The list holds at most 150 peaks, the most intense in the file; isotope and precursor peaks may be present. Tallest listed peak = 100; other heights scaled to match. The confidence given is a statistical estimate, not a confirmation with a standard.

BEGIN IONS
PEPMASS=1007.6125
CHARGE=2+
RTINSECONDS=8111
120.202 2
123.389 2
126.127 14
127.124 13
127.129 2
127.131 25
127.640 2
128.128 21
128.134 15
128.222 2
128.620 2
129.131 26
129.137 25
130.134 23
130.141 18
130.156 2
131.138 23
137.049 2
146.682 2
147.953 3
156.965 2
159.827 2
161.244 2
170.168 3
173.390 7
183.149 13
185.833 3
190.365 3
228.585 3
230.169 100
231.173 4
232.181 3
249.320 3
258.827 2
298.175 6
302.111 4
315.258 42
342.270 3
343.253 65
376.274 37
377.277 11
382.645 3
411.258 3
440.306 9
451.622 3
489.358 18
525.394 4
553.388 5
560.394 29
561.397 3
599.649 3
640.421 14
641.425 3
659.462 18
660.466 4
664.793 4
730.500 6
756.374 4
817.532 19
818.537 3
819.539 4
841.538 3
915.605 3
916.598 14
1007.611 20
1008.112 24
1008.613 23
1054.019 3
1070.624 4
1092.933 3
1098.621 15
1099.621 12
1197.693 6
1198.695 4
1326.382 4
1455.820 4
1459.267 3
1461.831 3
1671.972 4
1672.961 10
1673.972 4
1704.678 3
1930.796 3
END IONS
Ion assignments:
376.274: y1+
489.358: y2+
560.394: y3+
659.462: y4+
730.500: y5+
817.532: y6+
916.598: y7+
1461.831: y12+
1671.972: y14+
343.253: b1+
440.306: b2+
553.388: b3+
640.421: b4+
1098.621: b8+
1197.693: b9+
315.258: a1+
525.394: a3+
1070.624: a8+
1007.611: precursor++
298.175: internal PIS
411.258: internal PISL
230.169: whole tag
126.127: reporter
127.124: reporter
127.129: reporter
127.131: reporter
128.128: reporter
128.134: reporter
129.131: reporter
129.137: reporter
130.134: reporter
130.141: reporter
131.138: reporter
231.173: whole tag isotope
377.277: y1+ isotope
561.397: y3+ isotope
641.425: b4+ isotope
660.466: y4+ isotope
818.537: y6+ isotope
1008.112: precursor++ isotope
1008.613: precursor++ 2nd isotope
1099.621: b8+ isotope
1198.695: b9+ isotope
Peptide candidates:
* (+229.16)-LPISLSEEVSAVALK(+229.16)	confident, 99%
Elemental formula: C86[13C]8H162N18[15N]2O27; Theoretical neutral mass: 2013.2127 Da; Explained intensity: 84%; Backbone bonds with an ion: 11 of 14; Observed mass: 2013.210 Da; Stretches of unproven order: L5-E8

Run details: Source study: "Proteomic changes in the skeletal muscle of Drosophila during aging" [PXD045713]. The sample is from Drosophila melanogaster. Sample details: run type: fraction series; strain: w1118; material: thorax (skeletal muscle), male; mixed conditions: age 1 week and 8 weeks; fraction: 4. Digestion enzyme: trypsin. The measurements used Orbitrap Fusion as the mass spectrometer and HCD for fragmentation.